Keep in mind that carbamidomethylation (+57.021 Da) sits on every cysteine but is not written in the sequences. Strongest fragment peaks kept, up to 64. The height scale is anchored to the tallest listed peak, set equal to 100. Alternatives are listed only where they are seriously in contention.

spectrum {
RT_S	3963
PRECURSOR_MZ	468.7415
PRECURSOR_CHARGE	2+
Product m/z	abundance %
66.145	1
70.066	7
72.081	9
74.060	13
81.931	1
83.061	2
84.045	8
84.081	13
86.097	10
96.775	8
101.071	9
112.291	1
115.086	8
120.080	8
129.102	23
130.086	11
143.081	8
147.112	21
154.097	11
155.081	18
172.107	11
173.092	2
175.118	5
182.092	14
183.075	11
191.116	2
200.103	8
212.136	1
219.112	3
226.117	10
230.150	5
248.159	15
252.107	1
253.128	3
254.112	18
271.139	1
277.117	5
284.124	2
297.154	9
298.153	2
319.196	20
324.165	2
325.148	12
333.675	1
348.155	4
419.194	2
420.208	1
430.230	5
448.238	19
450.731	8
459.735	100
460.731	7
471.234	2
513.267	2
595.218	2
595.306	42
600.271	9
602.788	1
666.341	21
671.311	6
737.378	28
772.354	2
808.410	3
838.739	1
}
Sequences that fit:
1) QAAAFEATK, 0.99
Chemical formula: C41H65N11O14 | Precursor error: -3.0 ppm | Intensity explained: 83% | Bond coverage: 8 of 8 | Observed mass: 935.468 Da
Peak annotations:
y1 +K: 147.112
y2 +T: 248.159
y3 +A: 319.196
y4 +E: 448.238
y5 +F: 595.306
y5 2+: 298.153
y6 +A: 666.341
y6 2+: 333.675
y7 +A: 737.378
y8 +A: 808.410
b2 +QA: 200.103
b3 +A: 271.139
y1-H2O: 129.102
y1-NH3: 130.086
y2-H2O: 230.150
y4-H2O: 430.230
b2-H2O: 182.092
b2-NH3: 183.075
b3-H2O: 253.128
b3-NH3: 254.112
b4-H2O: 324.165
b4-NH3: 325.148
b5-H2O: 471.234
b6-H2O: 600.271
b7-H2O: 671.311
b8-H2O: 772.354
a1: 101.071
a2: 172.107
precursor-H2O 2+: 459.735
internal AA-CO: 115.086
internal AA: 143.081
internal AT-H2O: 155.081
internal AT: 173.092
internal AF-CO: 191.116
internal AF: 219.112
internal FE: 277.117
internal AFE: 348.155
immonium T: 74.060
immonium E-H2O: 84.045
immonium K-NH3: 84.081
immonium F: 120.080

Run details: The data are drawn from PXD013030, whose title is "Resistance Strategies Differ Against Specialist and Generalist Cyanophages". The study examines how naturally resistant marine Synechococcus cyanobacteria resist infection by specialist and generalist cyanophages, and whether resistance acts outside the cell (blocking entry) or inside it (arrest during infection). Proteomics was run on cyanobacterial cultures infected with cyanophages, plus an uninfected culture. The sample: organism: Synechococcus; treatment: cyanophage infection. The protease here was trypsin. Spectra were acquired by HCD fragmentation; the instrument was Q Exactive.